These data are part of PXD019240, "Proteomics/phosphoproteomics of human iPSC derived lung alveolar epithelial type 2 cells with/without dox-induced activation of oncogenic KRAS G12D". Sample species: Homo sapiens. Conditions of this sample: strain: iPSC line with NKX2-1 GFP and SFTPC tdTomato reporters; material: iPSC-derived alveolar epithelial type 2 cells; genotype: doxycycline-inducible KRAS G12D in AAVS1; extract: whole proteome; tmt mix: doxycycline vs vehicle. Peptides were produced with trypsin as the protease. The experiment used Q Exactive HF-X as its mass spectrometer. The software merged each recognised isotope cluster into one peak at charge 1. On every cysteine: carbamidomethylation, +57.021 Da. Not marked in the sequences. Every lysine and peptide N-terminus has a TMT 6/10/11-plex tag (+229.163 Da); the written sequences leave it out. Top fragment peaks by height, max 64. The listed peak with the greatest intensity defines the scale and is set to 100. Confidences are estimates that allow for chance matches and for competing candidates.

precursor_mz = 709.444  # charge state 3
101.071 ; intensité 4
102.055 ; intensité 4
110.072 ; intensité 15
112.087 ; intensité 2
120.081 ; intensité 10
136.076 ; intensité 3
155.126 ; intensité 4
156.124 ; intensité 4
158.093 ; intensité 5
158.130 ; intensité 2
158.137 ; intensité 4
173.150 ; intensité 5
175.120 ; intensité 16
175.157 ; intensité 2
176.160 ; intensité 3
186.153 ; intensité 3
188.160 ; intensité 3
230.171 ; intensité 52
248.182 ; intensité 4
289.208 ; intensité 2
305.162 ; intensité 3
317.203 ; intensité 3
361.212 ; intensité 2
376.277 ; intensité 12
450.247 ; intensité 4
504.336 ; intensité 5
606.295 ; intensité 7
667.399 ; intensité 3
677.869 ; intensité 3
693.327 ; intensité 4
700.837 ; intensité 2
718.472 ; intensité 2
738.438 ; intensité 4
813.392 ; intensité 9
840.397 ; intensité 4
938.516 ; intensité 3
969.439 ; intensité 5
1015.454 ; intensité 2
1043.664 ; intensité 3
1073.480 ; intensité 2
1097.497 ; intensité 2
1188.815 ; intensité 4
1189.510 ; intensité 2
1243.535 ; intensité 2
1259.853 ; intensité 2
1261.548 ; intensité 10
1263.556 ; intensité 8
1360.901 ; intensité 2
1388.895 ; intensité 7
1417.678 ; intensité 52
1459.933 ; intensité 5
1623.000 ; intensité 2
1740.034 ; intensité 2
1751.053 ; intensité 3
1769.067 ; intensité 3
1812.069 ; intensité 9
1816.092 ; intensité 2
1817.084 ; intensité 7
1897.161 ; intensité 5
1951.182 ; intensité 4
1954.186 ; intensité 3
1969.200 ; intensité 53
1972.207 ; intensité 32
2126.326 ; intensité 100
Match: MKLKAEAYQK (strong, 90%)
PTMs: only the fixed ones
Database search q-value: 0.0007
Protein: Flotillin-2 (FLOT2, Q14254)
Residues: 341-350
Organism: Homo sapiens
Peak assignments:
- 101.071: Q immonium
- 102.055: E immonium
- 136.076: Y immonium
- 230.171: intact tag
- 361.212: b1
- 376.277: y1
- 504.336: y2
- 667.399: y3
- 718.472: b2
- 738.438: y4
- 938.516: y6
- 1188.815: b4
- 1259.853: b5
- 1360.901: a6
- 1388.895: b6
- 1459.933: b7
- 1623.000: b8
- 1751.053: b9
- 2126.326: p